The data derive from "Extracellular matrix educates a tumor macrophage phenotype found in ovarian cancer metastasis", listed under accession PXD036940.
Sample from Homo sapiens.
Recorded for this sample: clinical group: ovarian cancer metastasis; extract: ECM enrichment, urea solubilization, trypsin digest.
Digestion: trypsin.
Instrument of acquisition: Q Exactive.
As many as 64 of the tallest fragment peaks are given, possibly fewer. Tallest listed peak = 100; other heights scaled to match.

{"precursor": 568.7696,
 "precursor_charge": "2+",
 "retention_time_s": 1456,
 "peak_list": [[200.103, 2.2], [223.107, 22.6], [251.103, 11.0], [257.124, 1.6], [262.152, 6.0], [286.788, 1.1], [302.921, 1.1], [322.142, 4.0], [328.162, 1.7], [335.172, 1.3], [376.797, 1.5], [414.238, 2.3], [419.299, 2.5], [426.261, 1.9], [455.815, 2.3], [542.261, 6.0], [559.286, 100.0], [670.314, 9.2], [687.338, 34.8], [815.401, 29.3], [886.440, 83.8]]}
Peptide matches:
#1 SYAQQPAESR, 99%
Modified residues: none | Formula: C47H73N15O18 | Intensity explained: 96% | Backbone bonds with an ion: 5 of 9 | Protein match: Basement membrane-specific heparan sulfate proteoglycan core protein (HSPG2, P98160) | Residues: 1092-1101 | Measured neutral mass: 1135.525 Da | Cleavage: one end was not made by the enzyme | Order not fixed by the main ion series: S1-Y2, P6-E8, S9-R10
Assigned peaks: 262.152 (y(2)), 559.286 (y(5)), 687.338 (y(6)), 815.401 (y(7)), 886.440 (y(8)), 251.103 (b(2)), 322.142 (b(3)), 542.261 (y(5)-NH3), 670.314 (y(6)-NH3), 335.172 (y(6)-H2O++), 223.107 (a(2)), 200.103 (int. AQ), 257.124 (int. QQ), 328.162 (int. AQQ)